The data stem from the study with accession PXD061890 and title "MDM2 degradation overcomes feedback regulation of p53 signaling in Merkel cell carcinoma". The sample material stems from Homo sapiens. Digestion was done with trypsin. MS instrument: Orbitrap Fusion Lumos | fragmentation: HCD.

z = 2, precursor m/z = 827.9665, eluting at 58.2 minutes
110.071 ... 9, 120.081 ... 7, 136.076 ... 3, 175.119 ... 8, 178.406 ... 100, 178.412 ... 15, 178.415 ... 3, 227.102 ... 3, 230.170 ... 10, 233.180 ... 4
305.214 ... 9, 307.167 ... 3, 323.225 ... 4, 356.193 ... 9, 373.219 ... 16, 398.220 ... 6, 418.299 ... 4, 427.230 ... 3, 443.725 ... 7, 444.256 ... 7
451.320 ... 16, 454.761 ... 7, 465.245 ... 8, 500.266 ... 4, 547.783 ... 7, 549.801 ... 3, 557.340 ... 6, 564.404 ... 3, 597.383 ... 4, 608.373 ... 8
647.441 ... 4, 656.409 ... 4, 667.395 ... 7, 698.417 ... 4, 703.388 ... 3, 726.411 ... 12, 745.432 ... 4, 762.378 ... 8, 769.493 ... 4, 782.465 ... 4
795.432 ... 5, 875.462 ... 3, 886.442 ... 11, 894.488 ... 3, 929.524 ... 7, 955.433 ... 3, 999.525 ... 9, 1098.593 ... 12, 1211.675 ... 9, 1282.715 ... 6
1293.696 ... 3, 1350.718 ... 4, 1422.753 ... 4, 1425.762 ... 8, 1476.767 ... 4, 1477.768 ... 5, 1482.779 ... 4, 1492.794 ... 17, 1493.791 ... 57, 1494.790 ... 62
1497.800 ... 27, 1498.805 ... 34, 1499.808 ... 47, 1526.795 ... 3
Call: (tmtpro)-GD(-h2o)GPIC(cam)LVLAPTR
Reliability: 85%
Modifications: a TMTpro tag on the N-terminus, dehydration on D2 and carbamidomethylation on C6 | Formula: C67[13C]7H124N18[15N]2O20S | Calculated monoisotopic mass: 1653.9197 Da | Precursor mass error: -0.8 ppm | Intensity explained: 20% | Bonds covered: 8 of 12 | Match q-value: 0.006 | Neutral mass: 1653.918 Da
Fragment assignments: 373.219 = y3, 1098.593 = b8, 726.411 = b5, 886.442 = b6, 999.525 = b7, 1211.675 = b9, 356.193 = y3-NH3, 305.214 = intact tag, 175.119 = y1, 444.256 = y4, 929.524 = y8, 557.340 = y5, 1282.715 = b10, 698.417 = a5, 656.409 = y6, 769.493 = y7, 1293.696 = y12, 427.230 = y4-NH3